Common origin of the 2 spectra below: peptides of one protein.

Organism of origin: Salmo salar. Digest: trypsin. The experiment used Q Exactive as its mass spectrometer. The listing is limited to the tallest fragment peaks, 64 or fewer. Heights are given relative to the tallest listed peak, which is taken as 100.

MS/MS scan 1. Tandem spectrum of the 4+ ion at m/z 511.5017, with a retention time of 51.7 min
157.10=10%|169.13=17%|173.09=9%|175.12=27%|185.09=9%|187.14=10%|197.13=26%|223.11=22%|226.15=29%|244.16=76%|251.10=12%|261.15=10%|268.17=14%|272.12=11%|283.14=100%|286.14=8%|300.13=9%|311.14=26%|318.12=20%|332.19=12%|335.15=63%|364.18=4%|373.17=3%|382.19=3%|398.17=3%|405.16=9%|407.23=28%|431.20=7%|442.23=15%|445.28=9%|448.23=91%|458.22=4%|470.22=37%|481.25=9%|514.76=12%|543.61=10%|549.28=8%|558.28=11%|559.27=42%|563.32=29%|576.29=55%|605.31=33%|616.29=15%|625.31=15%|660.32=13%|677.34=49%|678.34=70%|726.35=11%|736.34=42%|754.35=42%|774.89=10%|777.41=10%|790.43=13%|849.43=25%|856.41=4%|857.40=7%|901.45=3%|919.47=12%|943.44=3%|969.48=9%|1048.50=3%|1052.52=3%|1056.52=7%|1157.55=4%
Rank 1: FYSPKEDKEELTQIC[Carbamidomethyl]R [firm, 99%]
Ions assigned:
157.10=10% int. SP-CO|169.13=17% ?|173.09=9% ?|175.12=27% y1|185.09=9% int. SP|187.14=10% ?|197.13=26% ?|223.11=22% int. YS-CO|226.15=29% int. PK|244.16=76% ?|251.10=12% int. YS|261.15=10% ?|268.17=14% ?|272.12=11% ?|283.14=100% a2|286.14=8% ?|300.13=9% ?|311.14=26% b2|318.12=20% y2-NH3|332.19=12% ?|335.15=63% y2|364.18=4% ?|373.17=3% int. KED|382.19=3% ?|398.17=3% b3|405.16=9% ?|407.23=28% ?|431.20=7% y3-NH3|442.23=15% int. SPKE|445.28=9% ?|448.23=91% y3|458.22=4% ?|470.22=37% int. PKED|481.25=9% ?|514.76=12% ?|543.61=10% ?|549.28=8% y13+++|558.28=11% ?|559.27=42% y4-NH3|563.32=29% ?|576.29=55% y4|605.31=33% b5-H2O|616.29=15% ?|625.31=15% ?|660.32=13% ?|677.34=49% y5|678.34=70% ?|726.35=11% ?|736.34=42% ?|754.35=42% ?|774.89=10% y12++|777.41=10% ?|790.43=13% y6|849.43=25% ?|856.41=4% ?|857.40=7% ?|901.45=3% y7-H2O|919.47=12% y7|943.44=3% ?|969.48=9% ?|1048.50=3% y8|1052.52=3% ?|1056.52=7% ?|1157.55=4% ?

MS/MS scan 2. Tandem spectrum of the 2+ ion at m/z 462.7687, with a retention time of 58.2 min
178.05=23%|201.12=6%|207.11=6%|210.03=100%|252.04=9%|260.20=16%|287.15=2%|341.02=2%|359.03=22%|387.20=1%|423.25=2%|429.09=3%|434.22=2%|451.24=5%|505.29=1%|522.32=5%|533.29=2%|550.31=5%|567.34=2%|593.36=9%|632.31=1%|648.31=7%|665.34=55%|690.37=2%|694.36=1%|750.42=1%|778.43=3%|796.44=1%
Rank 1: RFFVDLK [good, 95%]
Ions assigned:
178.05=23% ?|201.12=6% ?|207.11=6% ?|210.03=100% ?|252.04=9% ?|260.20=16% y2|287.15=2% b2-NH3|341.02=2% ?|359.03=22% ?|387.20=1% ?|423.25=2% a3|429.09=3% ?|434.22=2% b3-NH3|451.24=5% b3|505.29=1% ?|522.32=5% a4|533.29=2% b4-NH3|550.31=5% b4|567.34=2% ?|593.36=9% ?|632.31=1% ?|648.31=7% b5-NH3|665.34=55% b5|690.37=2% ?|694.36=1% ?|750.42=1% y6-H2O|778.43=3% b6|796.44=1% ?

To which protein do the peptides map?
Venom factor isoform X1 (LOC106592053, A0ABM3DZ83).